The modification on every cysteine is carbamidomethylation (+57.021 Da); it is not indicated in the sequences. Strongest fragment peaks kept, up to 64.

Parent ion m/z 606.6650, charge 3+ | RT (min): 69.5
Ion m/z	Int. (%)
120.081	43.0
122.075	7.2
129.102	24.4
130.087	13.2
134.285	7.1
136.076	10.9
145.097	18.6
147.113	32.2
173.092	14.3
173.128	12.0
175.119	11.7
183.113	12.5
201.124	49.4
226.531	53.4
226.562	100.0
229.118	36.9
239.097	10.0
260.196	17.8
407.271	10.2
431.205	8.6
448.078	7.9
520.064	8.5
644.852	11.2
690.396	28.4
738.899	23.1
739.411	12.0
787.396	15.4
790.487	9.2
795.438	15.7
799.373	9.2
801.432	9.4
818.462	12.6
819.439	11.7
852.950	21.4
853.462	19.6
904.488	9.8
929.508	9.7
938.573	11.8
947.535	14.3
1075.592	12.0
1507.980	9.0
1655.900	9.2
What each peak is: 201.12 a2; 120.08 imm F; 229.12 b2; 147.11 y1; 690.40 y5; 129.10 y1-H2O; 738.90 y12++; 852.95 y14++; 260.20 y2; 795.44 y13++; 947.54 y7; 130.09 y1-NH3; 1075.59 y8; 819.44 y6; 644.85 y10++; 801.43 y6-H2O; 431.21 internal PWF
Candidate sequences:
- IDISTNVQKEPWFIK | almost certain, 99%
Modified residues: none
Chemical formula: C85H132N20O24
Cleavages seen: 10 of 14

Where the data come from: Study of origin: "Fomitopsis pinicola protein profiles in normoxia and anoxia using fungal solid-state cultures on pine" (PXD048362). Sample from Fomitopsis pinicola. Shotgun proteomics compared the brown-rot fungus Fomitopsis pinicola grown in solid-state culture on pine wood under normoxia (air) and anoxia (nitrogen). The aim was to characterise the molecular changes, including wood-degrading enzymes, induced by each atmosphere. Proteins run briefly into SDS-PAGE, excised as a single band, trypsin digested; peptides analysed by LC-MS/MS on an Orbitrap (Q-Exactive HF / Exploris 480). Digest: trypsin. The mass spectrometer used for acquisition was Orbitrap Exploris 480.